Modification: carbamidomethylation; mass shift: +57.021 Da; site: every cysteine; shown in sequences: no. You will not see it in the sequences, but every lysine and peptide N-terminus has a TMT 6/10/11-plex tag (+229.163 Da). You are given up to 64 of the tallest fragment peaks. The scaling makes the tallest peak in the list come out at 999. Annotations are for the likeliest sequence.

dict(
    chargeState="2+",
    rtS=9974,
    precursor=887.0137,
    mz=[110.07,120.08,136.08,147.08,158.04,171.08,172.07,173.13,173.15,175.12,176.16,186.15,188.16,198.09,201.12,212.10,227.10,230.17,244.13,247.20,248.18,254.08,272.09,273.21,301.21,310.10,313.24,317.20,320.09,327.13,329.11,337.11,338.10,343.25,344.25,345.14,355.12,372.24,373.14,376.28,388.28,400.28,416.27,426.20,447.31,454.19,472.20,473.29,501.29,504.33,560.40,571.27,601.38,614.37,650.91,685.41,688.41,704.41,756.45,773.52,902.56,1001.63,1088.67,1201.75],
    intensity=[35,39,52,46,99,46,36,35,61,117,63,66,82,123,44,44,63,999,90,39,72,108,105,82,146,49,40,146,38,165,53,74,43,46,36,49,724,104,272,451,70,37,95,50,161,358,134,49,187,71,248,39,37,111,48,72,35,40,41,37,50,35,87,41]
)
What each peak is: 230.17: tag ion, 273.21: a1, 301.21: b1, 344.25: a2, 372.24: b2, 376.28: y1, 473.29: a3, 501.29: b3, 504.33: y2, 614.37: b4, 685.41: b5, 704.41: y4, 756.45: b6
Hits:
1. AAELAAELAAEQK (prob. 0.99)
Mods: only the fixed ones; Molecular formula: C72[13C]8H135N17[15N]2O25; Theoretical neutral mass: 1772.0086 Da; Error: +2.4 ppm; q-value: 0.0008

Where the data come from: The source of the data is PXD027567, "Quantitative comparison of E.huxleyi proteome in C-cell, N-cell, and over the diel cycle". The sample under study is from Emiliania huxleyi. The protein sample was treated with trypsin for digestion. MS instrument: Q Exactive HF | fragmentation: HCD.